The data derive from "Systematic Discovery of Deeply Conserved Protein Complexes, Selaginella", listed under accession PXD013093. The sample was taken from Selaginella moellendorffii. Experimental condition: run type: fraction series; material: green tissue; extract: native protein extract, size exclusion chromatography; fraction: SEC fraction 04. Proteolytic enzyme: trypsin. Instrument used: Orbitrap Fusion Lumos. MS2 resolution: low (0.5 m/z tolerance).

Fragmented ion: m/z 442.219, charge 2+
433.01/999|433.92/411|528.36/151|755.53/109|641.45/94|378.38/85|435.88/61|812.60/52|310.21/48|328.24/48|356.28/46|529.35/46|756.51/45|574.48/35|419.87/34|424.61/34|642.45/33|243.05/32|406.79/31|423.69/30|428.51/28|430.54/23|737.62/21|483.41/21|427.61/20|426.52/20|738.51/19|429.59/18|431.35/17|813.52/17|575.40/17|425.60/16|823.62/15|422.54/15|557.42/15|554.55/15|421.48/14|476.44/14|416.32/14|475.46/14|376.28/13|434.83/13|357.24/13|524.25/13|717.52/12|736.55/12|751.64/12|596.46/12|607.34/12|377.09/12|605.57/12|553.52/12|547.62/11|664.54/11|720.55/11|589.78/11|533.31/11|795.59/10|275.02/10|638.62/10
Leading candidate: AGNLW[Dioxidation]YK
Probability: 90%
Mods: dioxidation on W5
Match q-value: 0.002
Measured neutral mass: 882.423 Da
Peak annotations:
433.01  parent-H2O(2+)
528.36  y3
755.53  y5
641.45  y4
378.38  y5(2+)
812.60  y6
310.21  y2
328.24  a4
356.28  b4
529.35  y3 iso1
756.51  y5 iso1
574.48  b5
642.45  y4 iso1
243.05  b3
406.79  y6(2+)
813.52  y6 iso1
575.40  b5 iso1
357.24  b4 iso1